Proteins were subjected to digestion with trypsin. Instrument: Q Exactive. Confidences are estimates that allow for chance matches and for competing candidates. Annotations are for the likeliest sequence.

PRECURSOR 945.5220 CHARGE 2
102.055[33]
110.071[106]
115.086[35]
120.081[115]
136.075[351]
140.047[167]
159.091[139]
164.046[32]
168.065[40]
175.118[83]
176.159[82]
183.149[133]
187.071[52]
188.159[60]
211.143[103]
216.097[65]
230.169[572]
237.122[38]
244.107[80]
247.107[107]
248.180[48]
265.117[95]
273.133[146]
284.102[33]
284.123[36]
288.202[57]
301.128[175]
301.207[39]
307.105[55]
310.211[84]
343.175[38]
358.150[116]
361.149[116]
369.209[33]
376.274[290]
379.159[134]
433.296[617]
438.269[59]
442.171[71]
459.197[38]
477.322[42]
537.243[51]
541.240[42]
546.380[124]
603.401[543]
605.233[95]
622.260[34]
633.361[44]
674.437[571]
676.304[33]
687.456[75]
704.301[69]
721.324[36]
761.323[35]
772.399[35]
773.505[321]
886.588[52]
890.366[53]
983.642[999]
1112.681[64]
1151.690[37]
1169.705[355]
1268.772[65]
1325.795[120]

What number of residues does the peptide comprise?
Residues: 16.

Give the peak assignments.
ion	m/z
y1 +K[TMT6plex]	376.274
y2 +G	433.296
y3 +I	546.380
y4 +G	603.401
y5 +A	674.437
y6 +V	773.505
y7 +I	886.588
y8 +P	983.642
y9 +E	1112.681
y10 +G	1169.705
y11 +V	1268.772
y12 +G	1325.795
b2 +YT	265.117
b3 +N	379.159
b5 +WG	622.260
b6 +V	721.324
y10-18	1151.690
b2-18	247.107
b3-18	361.149
b5-17	605.233
b6-17	704.301
b7-17	761.323
b8-17	890.366
a2	237.122
internal PI-28	183.149
internal GE	187.071
internal PI	211.143
internal TN	216.097
internal WG	244.107
internal NW-28	273.133
internal GEP	284.123
internal NW	301.128
internal PIV	310.211
internal WGV	343.175
internal NWG	358.150
internal PIVAG	438.269
internal TNWG	459.197
immonium E	102.055
immonium Y	136.075
immonium W	159.091
cleaved tag	230.169

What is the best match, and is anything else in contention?
YTNWGVGEPIVAGIGK[TMT6plex]
ID confidence: 99%
Close rivals: none close